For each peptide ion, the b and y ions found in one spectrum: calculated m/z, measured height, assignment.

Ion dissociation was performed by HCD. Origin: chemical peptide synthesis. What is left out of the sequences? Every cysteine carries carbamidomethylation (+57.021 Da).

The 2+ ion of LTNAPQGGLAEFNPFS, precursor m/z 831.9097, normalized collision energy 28
350.171 [100%] y3
1313.648 [25%] b13
400.219 [23%] b4
253.118 [19%] y2
464.214 [18%] y4
1052.537 [18%] b11
329.182 [12%] b3
852.457 [11%] b9
1263.600 [11%] y12
625.330 [10%] b6
923.495 [9%] b10
1199.605 [8%] b12
682.352 [5%] b7
811.362 [5%] y7
611.282 [3%] y5
739.373 [3%] b8
215.139 [2%] b2
740.325 [2%] y6

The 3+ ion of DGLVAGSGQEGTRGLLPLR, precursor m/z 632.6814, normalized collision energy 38
756.418 [100%] y15^2
720.900 [64%] y14^2
286.140 [43%] b3
805.952 [41%] y16^2
175.119 [26%] y1
385.256 [13%] y3
491.811 [12%] y9^2
692.389 [10%] y13^2
668.445 [9%] y6
648.873 [8%] y12^2
173.056 [7%] b2
385.208 [5%] b4
498.340 [4%] y4
556.333 [2%] y10^2

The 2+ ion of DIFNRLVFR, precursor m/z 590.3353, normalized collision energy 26
532.822 [100%] y8^2
175.119 [14%] y1
1005.552 [10%] b8
858.483 [6%] b7
229.118 [5%] b2
322.187 [4%] y2
476.280 [4%] y7^2
534.340 [4%] y4
646.331 [3%] b5
421.256 [2%] y3
376.187 [1%] b3
759.415 [1%] b6

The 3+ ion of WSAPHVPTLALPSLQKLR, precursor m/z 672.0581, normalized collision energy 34
841.525 [100%] y7
421.266 [38%] y7^2
1060.557 [21%] b10
744.473 [18%] y6
175.119 [17%] y1
678.336 [17%] b6
544.357 [8%] y4
657.441 [8%] y5
1336.831 [8%] y12
288.203 [7%] y2
989.520 [7%] b9
1025.647 [7%] y9
876.436 [6%] b8
954.609 [6%] y8
1173.641 [6%] b11
274.119 [4%] b2
372.740 [4%] y6^2
579.267 [4%] b5
668.919 [4%] y12^2
329.224 [3%] y5^2
477.808 [2%] y8^2
835.509 [2%] y15^2

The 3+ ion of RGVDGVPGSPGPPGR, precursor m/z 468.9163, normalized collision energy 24
584.315 [100%] b6
411.217 [67%] y9^2
290.664 [64%] y6^2
580.320 [60%] y6
825.421 [34%] b9
485.247 [26%] b5
483.267 [20%] y5
426.246 [17%] y4
821.426 [16%] y9
738.389 [15%] b8
213.627 [14%] y4^2
724.374 [13%] y8
489.262 [10%] y11^2
334.180 [6%] y7^2
428.225 [5%] b4
329.193 [4%] y3
624.820 [4%] y14^2
667.352 [4%] y7
214.130 [2%] b2
341.188 [2%] b7^2
413.214 [2%] b9^2
175.119 [1%] y1
292.661 [1%] b6^2
596.309 [1%] y13^2

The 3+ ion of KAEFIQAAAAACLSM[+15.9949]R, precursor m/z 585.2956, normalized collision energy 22
682.301 [100%] y5
465.756 [88%] b9^2
753.338 [79%] y6
501.274 [78%] b10^2
430.237 [61%] b8^2
409.186 [51%] y3
824.375 [49%] y7
522.270 [41%] y4
394.719 [38%] b7^2
895.412 [38%] y8
930.504 [38%] b9
536.793 [36%] b11^2
377.173 [33%] y6^2
859.467 [33%] b8
788.430 [31%] b7
341.654 [29%] y5^2
1001.541 [26%] b10
412.691 [24%] y7^2
448.210 [17%] y8^2
717.393 [14%] b6
1072.579 [14%] b11
616.808 [13%] b12^2
322.154 [12%] y2
359.200 [11%] b6^2
589.334 [11%] b5
673.350 [11%] b13^2
716.866 [7%] b14^2
175.119 [6%] y1
1037.487 [6%] y10
476.250 [3%] b4
483.728 [3%] y9^2
519.247 [3%] y10^2
966.450 [3%] y9
583.276 [2%] y11^2

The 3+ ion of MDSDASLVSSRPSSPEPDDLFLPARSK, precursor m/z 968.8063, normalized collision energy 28
1043.532 [100%] y19^2
1093.066 [88%] y20^2
1193.124 [72%] y22^2
558.336 [61%] y5
1149.608 [49%] y21^2
247.075 [33%] b2
818.488 [32%] y7
1228.643 [32%] y23^2
931.572 [29%] y8
1258.679 [29%] y11
629.843 [28%] y11^2
671.420 [25%] y6
1329.672 [22%] y25^2
1000.016 [21%] y18^2
1046.599 [18%] y9
449.134 [15%] b4
520.171 [14%] b5
334.107 [11%] b3
1646.733 [11%] b16
720.287 [10%] b7
1286.156 [10%] y24^2
607.203 [8%] b6
878.449 [7%] y16^2
956.500 [7%] y17^2
1420.637 [7%] b14
742.891 [6%] y13^2
1379.653 [6%] b26^2
1484.774 [6%] y13
1161.626 [4%] y10
1755.891 [4%] y16
147.113 [3%] y1
390.246 [3%] y3
523.803 [3%] y9^2
667.306 [3%] b13^2

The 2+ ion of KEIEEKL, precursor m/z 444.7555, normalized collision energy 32
260.197 [100%] y2
132.102 [83%] y1
760.409 [67%] y6
371.229 [61%] b3
500.271 [56%] b4
631.366 [56%] y5
258.145 [44%] b2
389.239 [44%] y3
518.282 [28%] y4
757.409 [28%] b6

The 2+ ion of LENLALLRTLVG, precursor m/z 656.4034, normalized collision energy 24
842.546 [100%] y8
771.509 [73%] y7
357.177 [68%] b3
658.425 [67%] y6
569.353 [64%] b10^2
618.887 [62%] b11^2
175.108 [59%] y2
1137.699 [56%] b10
512.811 [55%] b9^2
243.134 [52%] b2
545.341 [52%] y5
1069.673 [39%] y10
541.298 [35%] b5
470.261 [34%] b4
1024.615 [24%] b9
654.382 [23%] b6
955.630 [17%] y9
923.567 [15%] b8
767.466 [10%] b7
462.287 [9%] b8^2
389.239 [7%] y4
288.192 [5%] y3
535.340 [5%] y10^2
1198.715 [3%] y11
599.861 [2%] y11^2

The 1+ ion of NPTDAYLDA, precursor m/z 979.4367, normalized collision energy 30
499.215 [100%] b5
428.178 [59%] b4
662.278 [49%] b6
212.103 [38%] b2
313.151 [15%] b3
775.362 [13%] b7
865.394 [6%] y8
318.166 [5%] y3
890.389 [5%] b8
205.082 [3%] y2

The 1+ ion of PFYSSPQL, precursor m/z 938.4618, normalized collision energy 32
357.213 [100%] y3
245.128 [69%] b2
408.192 [30%] b3
444.245 [16%] y4
582.256 [12%] b5
260.160 [10%] y2
495.224 [9%] b4
679.309 [3%] b6
694.341 [3%] y6
807.367 [3%] b7

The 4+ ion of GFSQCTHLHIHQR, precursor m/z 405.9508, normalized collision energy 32
440.236 [100%] y3
690.379 [100%] y5
601.304 [96%] y9^2
553.320 [69%] y4
803.464 [46%] y6
470.765 [44%] y7^2
303.178 [38%] y2
521.289 [33%] y8^2
175.119 [31%] y1
220.622 [27%] y3^2
345.693 [27%] y5^2
205.097 [21%] b2
402.235 [21%] y6^2
277.164 [12%] y4^2
940.522 [10%] y7
401.205 [8%] y9^3
314.179 [6%] y7^3
472.902 [6%] y11^3
347.862 [4%] y8^3
665.333 [4%] y10^2

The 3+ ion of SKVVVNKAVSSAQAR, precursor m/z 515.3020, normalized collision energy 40
216.134 [100%] b2
619.316 [96%] y6
789.421 [75%] y8
718.384 [72%] y7
315.203 [48%] b3
175.119 [33%] y1
532.284 [26%] y5
1031.559 [20%] y10
414.271 [16%] b4
445.252 [15%] y4
917.516 [15%] y9
459.262 [13%] y9^2
246.156 [9%] y2
374.215 [9%] y3
516.283 [8%] y10^2
1130.628 [8%] y11
513.340 [7%] b5
565.817 [4%] y11^2
615.352 [4%] y12^2
257.173 [3%] b5^2
664.886 [3%] y13^2
413.761 [2%] b8^2
627.382 [2%] b6
826.515 [2%] b8
755.477 [1%] b7

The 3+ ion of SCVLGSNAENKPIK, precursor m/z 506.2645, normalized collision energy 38
248.070 [100%] b2
357.250 [64%] y3
1057.564 [38%] y10
147.113 [35%] y1
529.285 [33%] y10^2
728.430 [30%] y6
799.467 [29%] y7
599.388 [22%] y5
585.828 [21%] y11^2
347.138 [20%] b3
485.345 [15%] y4
500.775 [14%] y9^2
913.510 [14%] y8
1000.542 [10%] y9
260.197 [9%] y2
457.259 [9%] y8^2
400.237 [6%] y7^2
1170.648 [5%] y11
635.362 [4%] y12^2
300.197 [2%] y5^2